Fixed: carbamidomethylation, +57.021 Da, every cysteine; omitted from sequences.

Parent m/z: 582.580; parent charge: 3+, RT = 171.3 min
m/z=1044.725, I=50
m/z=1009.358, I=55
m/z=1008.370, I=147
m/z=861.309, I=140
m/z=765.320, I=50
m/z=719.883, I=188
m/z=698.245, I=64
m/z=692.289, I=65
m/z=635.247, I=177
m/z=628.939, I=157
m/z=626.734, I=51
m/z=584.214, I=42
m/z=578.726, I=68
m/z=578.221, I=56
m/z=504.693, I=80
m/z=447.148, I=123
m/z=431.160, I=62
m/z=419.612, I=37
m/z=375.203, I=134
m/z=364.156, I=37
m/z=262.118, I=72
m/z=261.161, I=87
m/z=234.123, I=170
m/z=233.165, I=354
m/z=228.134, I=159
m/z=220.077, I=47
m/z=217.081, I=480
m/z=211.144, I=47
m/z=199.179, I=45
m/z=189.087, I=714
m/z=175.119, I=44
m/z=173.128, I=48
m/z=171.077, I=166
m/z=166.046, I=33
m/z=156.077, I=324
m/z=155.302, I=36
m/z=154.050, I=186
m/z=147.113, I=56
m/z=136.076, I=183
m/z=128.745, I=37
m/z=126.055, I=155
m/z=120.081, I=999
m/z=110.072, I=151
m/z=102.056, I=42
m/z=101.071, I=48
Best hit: SEFLNFFYNHCMH (prob. 0.99)
Modified residues: only the fixed ones
Formula: C80H104N20O21S2
Explained intensity: 77%
Neutral mass: 1744.718 Da
Assignments:
102.056 Imm-E
110.072 Imm-H
120.081 Imm-F
136.076 Imm-Y
156.077 y1
189.087 a2
217.081 b2
228.134 int(LN)
233.165 int(FL-CO)
234.123 int(NF-CO)
261.161 int(FL)
262.118 int(NF)
364.156 b3
375.203 int(FLN)
431.160 y6++
447.148 y3
504.693 y7++
578.221 y8++
578.726 y8++ iso1
584.214 y4
626.734 y9-NH3++
635.247 y9++
698.245 y5
765.320 y11++
861.309 y6
1008.370 y7

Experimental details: This one is from Homo sapiens. Conditions of this sample: material: formalin-fixed paraffin-embedded tumor tissue; clinical group: diffuse large B-cell lymphoma; mixed: patient tumor and super-SILAC cell line standard; extract: tryptic peptides, strong anion exchange fractionation. Peptides were fragmented with HCD.